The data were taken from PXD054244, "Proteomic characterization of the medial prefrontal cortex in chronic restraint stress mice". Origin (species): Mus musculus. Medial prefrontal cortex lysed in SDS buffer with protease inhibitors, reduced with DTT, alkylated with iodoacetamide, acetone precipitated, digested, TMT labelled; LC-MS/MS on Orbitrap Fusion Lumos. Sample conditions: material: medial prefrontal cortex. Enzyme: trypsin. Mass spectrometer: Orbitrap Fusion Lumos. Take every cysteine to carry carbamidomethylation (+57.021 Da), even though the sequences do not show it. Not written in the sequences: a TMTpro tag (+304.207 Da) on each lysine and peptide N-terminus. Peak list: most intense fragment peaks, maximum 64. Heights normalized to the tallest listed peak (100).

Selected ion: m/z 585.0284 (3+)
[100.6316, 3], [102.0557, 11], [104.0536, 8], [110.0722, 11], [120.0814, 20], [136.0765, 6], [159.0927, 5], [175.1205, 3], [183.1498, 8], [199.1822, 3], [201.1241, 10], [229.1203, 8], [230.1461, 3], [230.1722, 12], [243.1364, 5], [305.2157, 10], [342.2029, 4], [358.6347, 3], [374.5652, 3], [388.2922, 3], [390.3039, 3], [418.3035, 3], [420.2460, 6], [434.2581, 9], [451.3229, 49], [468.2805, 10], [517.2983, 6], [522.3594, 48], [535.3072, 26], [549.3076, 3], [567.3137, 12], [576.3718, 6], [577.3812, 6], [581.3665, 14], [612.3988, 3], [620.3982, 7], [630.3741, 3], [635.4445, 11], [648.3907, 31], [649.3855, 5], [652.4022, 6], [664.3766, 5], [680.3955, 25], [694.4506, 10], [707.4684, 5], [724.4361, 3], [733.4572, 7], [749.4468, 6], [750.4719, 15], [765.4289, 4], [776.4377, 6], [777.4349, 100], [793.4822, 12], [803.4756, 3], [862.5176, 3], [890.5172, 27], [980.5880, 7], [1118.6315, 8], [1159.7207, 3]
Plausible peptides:
1. ETIEIIDLAK (firm, 99%)
Modifications: only the fixed ones
Theoretical neutral mass: 1752.0530 Da
Precursor error: +5.9 ppm
Backbone bonds with an ion: 9 of 9
Organism: Mus musculus
Measured neutral mass: 1752.063 Da
Order taken from the database: none
Annotation:
[100.6316, 3] (?), [102.0557, 11] (immonium E), [104.0536, 8] (?), [110.0722, 11] (?), [120.0814, 20] (?), [136.0765, 6] (?), [159.0927, 5] (?), [175.1205, 3] (?), [183.1498, 8] (?), [199.1822, 3] (?), [201.1241, 10] (int. ID-CO), [229.1203, 8] (int. ID), [230.1461, 3] (?), [230.1722, 12] (?), [243.1364, 5] (int. IE), [305.2157, 10] (whole tag), [342.2029, 4] (int. IID), [358.6347, 3] (?), [374.5652, 3] (?), [388.2922, 3] (?), [390.3039, 3] (?), [418.3035, 3] (?), [420.2460, 6] (?), [434.2581, 9] (b1), [451.3229, 49] (y1), [468.2805, 10] (?), [517.2983, 6] (b2-H2O), [522.3594, 48] (y2), [535.3072, 26] (b2), [549.3076, 3] (?), [567.3137, 12] (?), [576.3718, 6] (?), [577.3812, 6] (?), [581.3665, 14] (?), [612.3988, 3] (?), [620.3982, 7] (a3), [630.3741, 3] (?), [635.4445, 11] (y3), [648.3907, 31] (b3), [649.3855, 5] (?), [652.4022, 6] (?), [664.3766, 5] (?), [680.3955, 25] (?), [694.4506, 10] (?), [707.4684, 5] (?), [724.4361, 3] (?), [733.4572, 7] (?), [749.4468, 6] (?), [750.4719, 15] (y4), [765.4289, 4] (?), [776.4377, 6] (?), [777.4349, 100] (b4), [793.4822, 12] (?), [803.4756, 3] (?), [862.5176, 3] (?), [890.5172, 27] (b5), [980.5880, 7] (?), [1118.6315, 8] (b7), [1159.7207, 3] (?)